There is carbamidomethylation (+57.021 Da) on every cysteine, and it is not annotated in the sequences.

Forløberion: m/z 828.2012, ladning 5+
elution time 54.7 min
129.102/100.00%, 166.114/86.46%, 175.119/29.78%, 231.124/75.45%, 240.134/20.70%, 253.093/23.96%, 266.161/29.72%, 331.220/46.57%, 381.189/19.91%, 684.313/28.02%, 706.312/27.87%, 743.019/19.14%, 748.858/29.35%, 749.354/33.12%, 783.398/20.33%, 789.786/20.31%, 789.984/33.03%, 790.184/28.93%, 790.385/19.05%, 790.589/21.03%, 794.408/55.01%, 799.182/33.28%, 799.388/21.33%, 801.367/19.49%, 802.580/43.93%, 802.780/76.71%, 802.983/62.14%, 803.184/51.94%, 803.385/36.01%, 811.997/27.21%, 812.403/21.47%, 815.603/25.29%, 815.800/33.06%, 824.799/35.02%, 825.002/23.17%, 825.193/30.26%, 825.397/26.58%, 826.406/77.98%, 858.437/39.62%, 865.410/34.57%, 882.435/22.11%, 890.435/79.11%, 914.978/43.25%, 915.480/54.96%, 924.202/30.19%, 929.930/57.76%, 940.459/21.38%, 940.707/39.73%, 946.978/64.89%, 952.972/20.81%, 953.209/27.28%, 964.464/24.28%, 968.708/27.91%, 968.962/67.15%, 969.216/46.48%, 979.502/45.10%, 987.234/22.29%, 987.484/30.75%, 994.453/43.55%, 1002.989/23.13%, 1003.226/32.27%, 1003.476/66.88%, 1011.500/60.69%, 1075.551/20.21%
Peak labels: 175.119 y1 +R, 331.220 y2 +R, 166.114 y2 2+, 826.406 y15 2+, 890.435 y16 2+ +Q, 946.978 y17 2+ +I, 1011.500 y18 2+ +E, 1075.551 y19 2+ +K, 802.580 y36 5+, 266.161 b2 +KH, 381.189 b3 +D, 865.410 b16 2+, 929.930 b17 2+ +E, 994.453 b18 2+ +E, 794.408 y15-CH4SO 2+, 858.437 y16-CH4SO 2+, 914.978 y17-CH4SO 2+, 979.502 y18-CH4SO 2+, 1002.989 y18-NH3 2+, 824.799 parent-NH3 5+, 802.780 y36 5+ isotope, 802.983 y36 5+ 2nd isotope, 803.184 y36 5+ 3rd isotope, 825.002 parent-NH3 5+ isotope, 915.480 y17-CH4SO 2+ isotope
Peptide matches:
1) KHDSGAADLERVTDYAEEKEIQSSNLETAM(ox)SVIGDRR (prob. 90%)
Formula: C170H278N52O66S; Monoisotopic mass: 4135.9716 Da; Bond coverage: 12 of 36; Source protein: Huntingtin-interacting protein K (HYPK, Q9NX55); Residues: 27-63; Species: Homo sapiens; Measured neutral mass: 4135.970 Da; Residues the ladder does not order: S4-A16, S23-D35

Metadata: Sample from Homo sapiens. Proteins were cut into peptides with trypsin. Precursors were fragmented using HCD.